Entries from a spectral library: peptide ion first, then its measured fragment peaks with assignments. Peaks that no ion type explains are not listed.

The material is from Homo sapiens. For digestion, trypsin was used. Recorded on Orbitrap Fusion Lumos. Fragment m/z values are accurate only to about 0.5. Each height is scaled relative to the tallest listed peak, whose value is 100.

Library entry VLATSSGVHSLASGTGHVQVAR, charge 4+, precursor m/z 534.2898
1) [156.98,18] (y1-18)
2) [173.06,23] (y3^2)
3) [175.01,21] (y1)
4) [185.08,100] (a2)
5) [213.13,43] (b2)
6) [434.26,15] (y8^2)
7) [473.35,43] (y4)
8) [474.17,13] (y4+i)
9) [541.85,19] (y11^2)
10) [572.22,39] (y5)
11) [573.20,15] (y5+i)
12) [598.27,16] (y12^2 or b7-18)
13) [617.74,41] (y19^3)
14) [641.49,51] (y20^3 or y13^2)
15) [709.19,16] (y6)
16) [710.27,45] (y14^2)
17) [875.42,21] (y18^2)
18) [1011.40,14] (y10)
19) [1082.40,13] (y11)
20) [1195.46,12] (y12)
Chance of being right: 99%